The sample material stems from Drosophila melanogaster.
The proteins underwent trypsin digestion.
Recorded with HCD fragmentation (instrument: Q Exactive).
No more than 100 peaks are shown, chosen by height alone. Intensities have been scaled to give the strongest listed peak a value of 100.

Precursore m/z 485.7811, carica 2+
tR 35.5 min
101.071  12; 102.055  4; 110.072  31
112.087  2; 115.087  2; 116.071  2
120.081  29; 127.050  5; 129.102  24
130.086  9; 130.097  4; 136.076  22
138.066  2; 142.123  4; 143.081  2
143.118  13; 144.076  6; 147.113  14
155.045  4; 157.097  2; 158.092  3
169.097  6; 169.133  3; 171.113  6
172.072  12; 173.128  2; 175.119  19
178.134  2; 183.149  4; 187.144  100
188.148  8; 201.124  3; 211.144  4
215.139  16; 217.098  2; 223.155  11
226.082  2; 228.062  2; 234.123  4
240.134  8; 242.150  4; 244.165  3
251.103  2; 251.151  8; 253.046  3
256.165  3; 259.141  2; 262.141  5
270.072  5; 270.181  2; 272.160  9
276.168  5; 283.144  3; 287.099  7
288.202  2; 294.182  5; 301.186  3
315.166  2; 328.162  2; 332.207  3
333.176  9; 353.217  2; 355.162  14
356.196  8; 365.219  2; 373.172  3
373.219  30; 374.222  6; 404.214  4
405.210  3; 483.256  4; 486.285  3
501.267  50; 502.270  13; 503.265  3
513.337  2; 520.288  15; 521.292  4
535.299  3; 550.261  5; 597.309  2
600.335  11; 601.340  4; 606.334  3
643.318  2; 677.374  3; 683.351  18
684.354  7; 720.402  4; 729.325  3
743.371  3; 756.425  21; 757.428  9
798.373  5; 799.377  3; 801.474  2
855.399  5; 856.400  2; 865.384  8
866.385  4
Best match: HLVNAAAFK (0.90)
Mods: none
Error: +8.3 ppm
Share of listed intensity explained: 20%
Backbone bonds with an ion: 5 of 8
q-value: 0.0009
Protein match: Interferon-related developmental regulator 1 (Ifrd1, Q9VQI5)
Observed mass: 969.548 Da
Fragment annotation:
- y1, 147.113
- y2, 294.182
- y3, 365.219
- y7, 720.402
- b2, 251.151
- b5, 535.299
- b6, 606.334
- b7, 677.374
- y1-H2O, 129.102
- y1-NH3, 130.086
- y2-H2O, 276.168
- b3-H2O, 332.207
- b8-NH3^2, 404.214
- a2, 223.155
- Imm-H, 110.072
- Imm-F, 120.081
Probable second peptide in the scan: TLGVVPAADK, charge 2, m/z 485.78; its peaks: b2 215.139, y2 262.141, b3 272.160, y3 333.176, y5 501.267, y6 600.335, y8 756.425